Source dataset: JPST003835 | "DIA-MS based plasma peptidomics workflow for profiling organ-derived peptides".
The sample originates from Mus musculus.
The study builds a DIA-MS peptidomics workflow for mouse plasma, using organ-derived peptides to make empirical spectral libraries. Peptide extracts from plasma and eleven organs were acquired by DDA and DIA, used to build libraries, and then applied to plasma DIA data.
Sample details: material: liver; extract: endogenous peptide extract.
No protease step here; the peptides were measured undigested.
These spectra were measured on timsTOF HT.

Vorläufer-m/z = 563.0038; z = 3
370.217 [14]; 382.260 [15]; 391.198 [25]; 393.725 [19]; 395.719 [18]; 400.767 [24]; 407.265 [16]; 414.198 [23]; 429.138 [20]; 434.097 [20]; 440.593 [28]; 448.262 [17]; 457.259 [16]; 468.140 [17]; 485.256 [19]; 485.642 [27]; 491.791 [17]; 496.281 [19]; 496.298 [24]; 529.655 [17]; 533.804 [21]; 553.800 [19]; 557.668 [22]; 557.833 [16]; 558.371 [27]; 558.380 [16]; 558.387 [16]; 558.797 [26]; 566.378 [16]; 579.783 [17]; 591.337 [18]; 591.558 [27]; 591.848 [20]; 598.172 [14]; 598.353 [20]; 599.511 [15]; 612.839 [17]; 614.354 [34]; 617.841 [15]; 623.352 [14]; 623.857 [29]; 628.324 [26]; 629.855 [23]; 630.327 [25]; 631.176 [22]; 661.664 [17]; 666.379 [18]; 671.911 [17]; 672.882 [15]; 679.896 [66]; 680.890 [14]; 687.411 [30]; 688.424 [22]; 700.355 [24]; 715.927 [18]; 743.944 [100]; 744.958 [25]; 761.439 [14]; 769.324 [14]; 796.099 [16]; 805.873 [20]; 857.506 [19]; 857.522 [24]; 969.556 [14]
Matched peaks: 491.791 [b9-H2O(2+)]; 496.298 [y13(3+)]; 557.833 [y10(2+)]; 558.371 [y5]; 614.354 [y11-H2O(2+)]; 623.352 [y11(2+)]; 679.896 [y12(2+)]; 687.411 [y6]; 743.944 [y13(2+)]; 857.522 [y8]
Call: TVKLMKEGLEAARLK, probability 0.99
Modifications: none
Formula: C74H135N21O21S
Error: +2.0 ppm
Bond coverage: 7 of 14
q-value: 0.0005
Taxon: Mus musculus